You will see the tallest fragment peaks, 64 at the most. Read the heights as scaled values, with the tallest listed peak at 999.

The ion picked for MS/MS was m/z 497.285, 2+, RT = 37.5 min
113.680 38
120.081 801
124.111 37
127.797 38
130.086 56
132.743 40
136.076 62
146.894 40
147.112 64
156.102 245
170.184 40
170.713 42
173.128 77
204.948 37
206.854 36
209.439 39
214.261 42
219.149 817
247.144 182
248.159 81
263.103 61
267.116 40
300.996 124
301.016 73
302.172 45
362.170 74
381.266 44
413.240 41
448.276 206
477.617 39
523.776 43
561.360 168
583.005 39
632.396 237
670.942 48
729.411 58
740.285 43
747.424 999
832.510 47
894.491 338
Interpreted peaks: 147.112 -> y1 +K, 248.159 -> y2 +T, 448.276 -> y3 +K(+72.02), 561.360 -> y4 +L, 632.396 -> y5 +A, 747.424 -> y6 +D, 894.491 -> y7 +F, 247.144 -> b2 +VF, 362.170 -> b3 +D, 130.086 -> y1-NH3, 729.411 -> y6-H2O, 219.149 -> a2, 263.103 -> int. FD, 302.172 -> int. K(+72.02)T, 120.081 -> immonium F
Suggested sequence: VFDALK(+72.02)TK, fairly high
Modifications: lactylation on K6
Matched intensity: 75%
Precursor neutral mass: 992.555 Da
Peptide ends: one end was not made by the enzyme
Order not fixed by the main ion series: none

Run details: Species: Frankliniella sp. BIOUG14947-G11. Survey of lysine lactylation across the proteome of the western flower thrips, a vector of plant viruses. Whole thrips proteins were digested and lactylated peptides were enriched with an anti-lactyllysine antibody; there are no experimental groups. Cleavage enzyme: trypsin. How were the spectra acquired? On Q Exactive HF, using HCD.